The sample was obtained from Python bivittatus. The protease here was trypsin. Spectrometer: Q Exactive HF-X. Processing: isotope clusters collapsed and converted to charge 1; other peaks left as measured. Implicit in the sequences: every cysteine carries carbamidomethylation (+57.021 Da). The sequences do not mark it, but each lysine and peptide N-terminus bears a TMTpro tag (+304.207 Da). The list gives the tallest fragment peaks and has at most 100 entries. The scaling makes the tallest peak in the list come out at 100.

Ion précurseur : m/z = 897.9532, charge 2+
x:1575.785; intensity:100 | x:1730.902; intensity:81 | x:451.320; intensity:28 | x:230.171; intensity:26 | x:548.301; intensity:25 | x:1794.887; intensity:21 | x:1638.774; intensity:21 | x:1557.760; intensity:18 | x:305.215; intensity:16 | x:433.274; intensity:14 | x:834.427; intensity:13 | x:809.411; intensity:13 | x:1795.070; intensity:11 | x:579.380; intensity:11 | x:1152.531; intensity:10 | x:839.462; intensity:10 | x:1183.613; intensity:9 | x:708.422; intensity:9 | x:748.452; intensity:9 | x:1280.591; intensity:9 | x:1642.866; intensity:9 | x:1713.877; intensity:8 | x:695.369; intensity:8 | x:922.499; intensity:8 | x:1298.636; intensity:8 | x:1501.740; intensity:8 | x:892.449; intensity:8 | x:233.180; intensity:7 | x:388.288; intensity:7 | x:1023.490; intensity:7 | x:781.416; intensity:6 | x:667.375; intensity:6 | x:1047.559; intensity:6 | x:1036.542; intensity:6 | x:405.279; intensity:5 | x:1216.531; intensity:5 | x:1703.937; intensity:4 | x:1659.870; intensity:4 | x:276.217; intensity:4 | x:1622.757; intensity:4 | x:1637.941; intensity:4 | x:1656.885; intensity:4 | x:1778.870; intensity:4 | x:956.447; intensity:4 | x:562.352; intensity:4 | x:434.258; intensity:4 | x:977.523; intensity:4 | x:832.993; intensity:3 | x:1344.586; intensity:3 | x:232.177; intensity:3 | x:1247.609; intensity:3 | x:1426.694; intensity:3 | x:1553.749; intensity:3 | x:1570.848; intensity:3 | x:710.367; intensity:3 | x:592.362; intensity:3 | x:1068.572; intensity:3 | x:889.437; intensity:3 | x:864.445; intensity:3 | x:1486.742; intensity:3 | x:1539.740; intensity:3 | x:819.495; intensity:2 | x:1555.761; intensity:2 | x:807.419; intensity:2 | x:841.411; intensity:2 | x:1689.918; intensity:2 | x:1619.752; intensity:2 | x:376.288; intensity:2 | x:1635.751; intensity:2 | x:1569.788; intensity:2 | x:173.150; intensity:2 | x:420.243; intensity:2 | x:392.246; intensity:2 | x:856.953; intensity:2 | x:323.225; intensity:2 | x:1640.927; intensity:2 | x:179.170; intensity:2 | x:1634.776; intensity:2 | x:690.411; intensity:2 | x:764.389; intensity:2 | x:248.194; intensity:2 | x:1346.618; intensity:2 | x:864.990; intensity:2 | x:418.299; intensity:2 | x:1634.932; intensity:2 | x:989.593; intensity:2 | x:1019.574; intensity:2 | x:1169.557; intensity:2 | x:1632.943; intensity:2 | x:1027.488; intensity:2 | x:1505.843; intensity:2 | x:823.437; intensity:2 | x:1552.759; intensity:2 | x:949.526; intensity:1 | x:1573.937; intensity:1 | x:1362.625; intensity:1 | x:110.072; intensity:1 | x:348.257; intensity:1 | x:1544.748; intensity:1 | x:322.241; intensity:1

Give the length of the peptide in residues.
9 residues.

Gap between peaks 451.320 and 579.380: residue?
Here the gap is 128.060, a match for glutamine (Q) with its residue mass of 128.059.

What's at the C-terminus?
K (lysine).

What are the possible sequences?
QDFNM(+15.99)MEQK
Conf.: 99%

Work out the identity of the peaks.
y1: 451.320
y2: 579.380
y3: 708.422
y4: 839.462
y7: 1247.609
b1: 433.274
b2: 548.301
b3: 695.369
b4: 809.411
b5: 956.447
b7: 1216.531
b8: 1344.586
y2-NH3: 562.352
y3-H2O: 690.411
y5-CH4SO: 922.499
y6-CH4SO: 1036.542
y7-CH4SO: 1183.613
y8-CH4SO: 1298.636
b5-CH4SO: 892.449
b6-CH4SO: 1023.490
b7-CH4SO: 1152.531
b8-CH4SO: 1280.591
a1: 405.279
a3: 667.375
a4: 781.416
prec-NH3(2+): 889.437
tag ion: 305.215